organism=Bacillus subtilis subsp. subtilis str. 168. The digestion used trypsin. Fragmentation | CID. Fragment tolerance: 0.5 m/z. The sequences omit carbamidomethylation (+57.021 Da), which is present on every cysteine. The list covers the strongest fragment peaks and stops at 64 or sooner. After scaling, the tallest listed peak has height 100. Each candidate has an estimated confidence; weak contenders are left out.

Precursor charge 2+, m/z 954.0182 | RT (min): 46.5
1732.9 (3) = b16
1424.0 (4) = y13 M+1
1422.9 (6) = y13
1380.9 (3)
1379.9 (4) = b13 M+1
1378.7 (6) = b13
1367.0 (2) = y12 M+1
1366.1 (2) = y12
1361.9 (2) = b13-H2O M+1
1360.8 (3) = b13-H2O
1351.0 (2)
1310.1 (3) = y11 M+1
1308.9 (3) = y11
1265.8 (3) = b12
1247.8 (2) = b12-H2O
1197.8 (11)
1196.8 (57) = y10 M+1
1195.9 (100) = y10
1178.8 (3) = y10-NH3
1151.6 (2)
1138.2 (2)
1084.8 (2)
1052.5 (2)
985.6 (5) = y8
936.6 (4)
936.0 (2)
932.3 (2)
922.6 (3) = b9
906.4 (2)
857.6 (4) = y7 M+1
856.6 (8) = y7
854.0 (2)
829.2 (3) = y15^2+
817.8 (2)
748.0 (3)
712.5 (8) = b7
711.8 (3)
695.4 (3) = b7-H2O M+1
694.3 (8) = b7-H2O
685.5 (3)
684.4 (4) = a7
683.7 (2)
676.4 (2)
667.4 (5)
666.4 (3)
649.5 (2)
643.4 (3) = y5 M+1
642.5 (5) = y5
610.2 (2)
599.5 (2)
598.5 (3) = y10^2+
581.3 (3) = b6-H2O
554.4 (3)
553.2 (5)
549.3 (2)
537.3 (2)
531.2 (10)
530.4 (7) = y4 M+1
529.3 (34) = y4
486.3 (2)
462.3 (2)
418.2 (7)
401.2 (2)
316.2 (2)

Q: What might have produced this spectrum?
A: YSYAGGIPLETLIPKER
Estimated confidence: 0.99

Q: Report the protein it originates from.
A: Malate dehydrogenase (mdh, P49814), residues 190 to 206.

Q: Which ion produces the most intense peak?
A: m/z 1195.9, ion y10, the last 10 residues (PLETLIPKER), charge 1+.